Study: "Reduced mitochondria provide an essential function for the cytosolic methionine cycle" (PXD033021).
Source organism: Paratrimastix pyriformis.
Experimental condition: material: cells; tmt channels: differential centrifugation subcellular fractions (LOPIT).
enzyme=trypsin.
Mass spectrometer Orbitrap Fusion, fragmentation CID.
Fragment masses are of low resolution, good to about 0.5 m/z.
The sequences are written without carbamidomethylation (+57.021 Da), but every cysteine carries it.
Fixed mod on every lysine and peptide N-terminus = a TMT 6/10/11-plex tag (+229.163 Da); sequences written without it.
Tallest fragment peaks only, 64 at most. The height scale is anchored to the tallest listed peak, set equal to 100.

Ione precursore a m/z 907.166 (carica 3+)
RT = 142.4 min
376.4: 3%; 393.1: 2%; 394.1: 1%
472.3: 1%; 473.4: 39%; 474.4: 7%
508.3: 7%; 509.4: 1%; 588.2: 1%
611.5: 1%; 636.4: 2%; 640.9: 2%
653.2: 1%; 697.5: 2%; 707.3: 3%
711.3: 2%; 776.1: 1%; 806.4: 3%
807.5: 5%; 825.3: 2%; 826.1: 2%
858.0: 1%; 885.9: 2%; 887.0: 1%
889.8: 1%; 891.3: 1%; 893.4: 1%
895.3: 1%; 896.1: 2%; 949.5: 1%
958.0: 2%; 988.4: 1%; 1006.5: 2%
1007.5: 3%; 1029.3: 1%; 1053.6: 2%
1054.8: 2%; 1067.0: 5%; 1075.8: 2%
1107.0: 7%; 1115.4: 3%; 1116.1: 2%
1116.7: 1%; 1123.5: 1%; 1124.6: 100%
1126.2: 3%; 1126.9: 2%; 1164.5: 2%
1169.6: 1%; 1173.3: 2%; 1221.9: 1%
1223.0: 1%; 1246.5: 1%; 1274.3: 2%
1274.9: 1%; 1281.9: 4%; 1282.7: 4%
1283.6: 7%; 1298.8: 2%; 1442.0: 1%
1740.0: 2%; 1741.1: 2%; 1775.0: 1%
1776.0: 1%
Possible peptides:
1. YDQAVSIYESLFEKDPK, confident, 99%
Elemental formula: C117[13C]12H198N23[15N]3O37 | Bond coverage: 6 of 16 | Order taken from the database: Y1-D2, Q3-A4, S6-E9, S10-D15
Peak annotations: 376.4 y1+ | 473.4 y2+ | 711.3 y8++ | 508.3 b2+ | 707.3 b4+ | 806.4 b5+ | 1298.8 b9+ | 1124.6 b15++ | 640.9 b9-H2O++ | 474.4 y2+ 13C | 509.4 b2+ 13C